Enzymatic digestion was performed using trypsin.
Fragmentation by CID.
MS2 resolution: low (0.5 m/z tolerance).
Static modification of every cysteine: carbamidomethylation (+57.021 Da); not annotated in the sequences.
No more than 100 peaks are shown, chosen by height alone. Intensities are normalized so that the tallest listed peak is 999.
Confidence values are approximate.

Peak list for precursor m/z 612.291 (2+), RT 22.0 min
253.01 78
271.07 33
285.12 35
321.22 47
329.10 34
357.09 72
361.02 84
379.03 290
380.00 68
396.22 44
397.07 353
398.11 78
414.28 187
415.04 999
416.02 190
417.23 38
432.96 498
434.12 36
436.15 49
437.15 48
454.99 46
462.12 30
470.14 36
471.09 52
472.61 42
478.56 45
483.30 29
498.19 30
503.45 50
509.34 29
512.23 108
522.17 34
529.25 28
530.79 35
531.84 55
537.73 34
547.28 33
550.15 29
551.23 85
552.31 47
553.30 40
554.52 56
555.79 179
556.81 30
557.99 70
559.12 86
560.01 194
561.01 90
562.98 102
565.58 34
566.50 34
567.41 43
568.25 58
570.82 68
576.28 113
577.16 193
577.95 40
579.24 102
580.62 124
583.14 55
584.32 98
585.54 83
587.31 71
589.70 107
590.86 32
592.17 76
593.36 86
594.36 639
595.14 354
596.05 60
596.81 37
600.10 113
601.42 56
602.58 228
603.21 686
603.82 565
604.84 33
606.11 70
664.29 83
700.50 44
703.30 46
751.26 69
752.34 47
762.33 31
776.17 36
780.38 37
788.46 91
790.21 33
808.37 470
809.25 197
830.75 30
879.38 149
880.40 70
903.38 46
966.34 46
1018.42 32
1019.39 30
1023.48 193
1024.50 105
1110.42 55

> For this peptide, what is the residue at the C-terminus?
Lysine, symbol K.

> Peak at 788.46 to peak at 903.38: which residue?
The gap is 114.92, which matches aspartate (D), residue mass 115.03.

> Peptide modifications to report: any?
Modifications to report: none.

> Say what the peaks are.
- y3, 321.22
- y4, 436.15
- y5, 551.23
- y6, 664.29
- y7, 751.26
- y8, 808.37
- y9, 879.38
- y10, 966.34
- y11, 1023.48
- y11(2+), 512.23
- y12, 1110.42
- y12(2+), 555.79
- b9, 788.46
- b10, 903.38
- prec-H2O(2+), 603.21
- y8 M+1, 809.25
- y9 M+1, 880.40
- y11 M+1, 1024.50

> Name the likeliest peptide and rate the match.
1. LSGSAGSIDDSSK - high, 99%

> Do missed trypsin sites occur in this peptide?
There are none.